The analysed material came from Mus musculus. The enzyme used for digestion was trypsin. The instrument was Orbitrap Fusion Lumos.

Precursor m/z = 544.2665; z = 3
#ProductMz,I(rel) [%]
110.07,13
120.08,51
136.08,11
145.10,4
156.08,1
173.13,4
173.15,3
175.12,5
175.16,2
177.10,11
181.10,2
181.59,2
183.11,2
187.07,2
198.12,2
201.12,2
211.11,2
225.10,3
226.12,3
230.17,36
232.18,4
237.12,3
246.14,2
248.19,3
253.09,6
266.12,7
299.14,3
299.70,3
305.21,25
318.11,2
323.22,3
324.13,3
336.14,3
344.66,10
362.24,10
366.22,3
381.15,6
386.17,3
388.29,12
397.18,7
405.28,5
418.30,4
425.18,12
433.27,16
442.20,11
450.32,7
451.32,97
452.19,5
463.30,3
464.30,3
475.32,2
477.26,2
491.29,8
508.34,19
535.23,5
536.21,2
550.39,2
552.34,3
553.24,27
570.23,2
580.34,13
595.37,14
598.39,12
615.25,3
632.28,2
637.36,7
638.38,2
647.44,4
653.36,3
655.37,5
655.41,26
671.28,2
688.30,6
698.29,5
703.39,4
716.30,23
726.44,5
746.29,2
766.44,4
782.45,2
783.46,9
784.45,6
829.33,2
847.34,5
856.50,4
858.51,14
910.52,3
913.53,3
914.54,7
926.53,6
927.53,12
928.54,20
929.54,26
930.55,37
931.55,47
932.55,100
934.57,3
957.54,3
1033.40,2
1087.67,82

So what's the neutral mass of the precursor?
Neutral mass = 3 × (m/z − 1.00728) = 1629.778 Da.

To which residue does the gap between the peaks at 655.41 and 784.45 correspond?
It works out to 129.04, which fits glutamate (E) (residue mass 129.04).

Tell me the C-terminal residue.
Lysine, i.e. K.

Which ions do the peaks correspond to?
  451.32 y1
  598.39 y2
  299.70 y2^2
  655.41 y3
  784.45 y4
  425.18 b4
  553.24 b5
  716.30 b6
  847.34 b7
  1033.40 b9
  638.38 y3-NH3
  766.44 y4-H2O
  535.23 b5-H2O
  536.21 b5-NH3
  698.29 b6-H2O
  829.33 b7-H2O
  145.10 a2
  397.18 a4
  688.30 a6
  318.11 internal-MEG
  324.13 internal-ADH
  381.15 internal-DHQ
  452.19 internal-ADHQ
  110.07 immonium H
  120.08 immonium F
  136.08 immonium Y
  305.21 tag ion

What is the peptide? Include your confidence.
TADHQYMEGFK(tmtpro)
Match probability: 99%

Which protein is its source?
Hsp90 co-chaperone Cdc37 (Cdc37, Q61081), residues 244 to 254.

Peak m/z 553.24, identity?
At m/z 553.24 the ion is b5, which denotes the first 5 residues (TADHQ), charge 1+.

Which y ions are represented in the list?
y1, y2, y3 and y4.

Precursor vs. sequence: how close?
Theoretical m/z 544.2667; mass error -0.3 ppm.